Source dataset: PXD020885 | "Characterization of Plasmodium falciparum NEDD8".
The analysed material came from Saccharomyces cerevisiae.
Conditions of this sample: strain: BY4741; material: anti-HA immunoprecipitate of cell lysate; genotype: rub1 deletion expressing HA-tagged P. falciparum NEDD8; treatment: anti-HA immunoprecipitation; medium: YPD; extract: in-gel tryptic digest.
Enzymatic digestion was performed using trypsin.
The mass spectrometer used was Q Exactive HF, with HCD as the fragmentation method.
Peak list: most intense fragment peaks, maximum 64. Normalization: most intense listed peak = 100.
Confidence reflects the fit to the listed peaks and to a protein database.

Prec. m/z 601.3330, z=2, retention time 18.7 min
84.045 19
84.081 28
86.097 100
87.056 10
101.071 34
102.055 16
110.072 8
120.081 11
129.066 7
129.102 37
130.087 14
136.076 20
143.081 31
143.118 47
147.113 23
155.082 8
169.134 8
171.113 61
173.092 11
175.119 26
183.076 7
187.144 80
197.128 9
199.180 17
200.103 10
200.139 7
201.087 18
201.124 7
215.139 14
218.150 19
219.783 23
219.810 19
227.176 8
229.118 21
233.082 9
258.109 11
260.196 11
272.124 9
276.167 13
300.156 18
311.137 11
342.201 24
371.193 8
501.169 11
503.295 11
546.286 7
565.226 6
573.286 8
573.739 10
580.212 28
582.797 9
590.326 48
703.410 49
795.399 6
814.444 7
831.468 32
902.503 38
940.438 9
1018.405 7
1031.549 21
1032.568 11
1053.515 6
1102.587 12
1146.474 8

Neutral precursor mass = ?
The expression (m/z − 1.00728) × 2 evaluates to 1200.651 Da.

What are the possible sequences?
1. VAEAQLSNITR (prob. 99%)

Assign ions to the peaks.
175.119 is y1, 276.167 is y2, 503.295 is y4, 590.326 is y5, 703.410 is y6, 831.468 is y7, 902.503 is y8, 1031.549 is y9, 1102.587 is y10, 171.113 is b2, 300.156 is b3, 371.193 is b4, 814.444 is y7-NH3, 795.399 is b8-H2O, 143.118 is a2, 173.092 is int. AE-CO, 183.076 is int. AE-H2O, 187.144 is int. IT-CO, 197.128 is int. IT-H2O, 200.103 is int. AQ, 201.087 is int. AE, 201.124 is int. LS, 215.139 is int. IT, 272.124 is int. AEA, 84.045 is Imm-E-H2O, 86.097 is Imm-L/I, 87.056 is Imm-N, 101.071 is Imm-Q, 102.055 is Imm-E

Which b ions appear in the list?
b2, b3 and b4.

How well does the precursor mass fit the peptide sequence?
The calculated m/z is 601.3304, so the error is +4.3 ppm.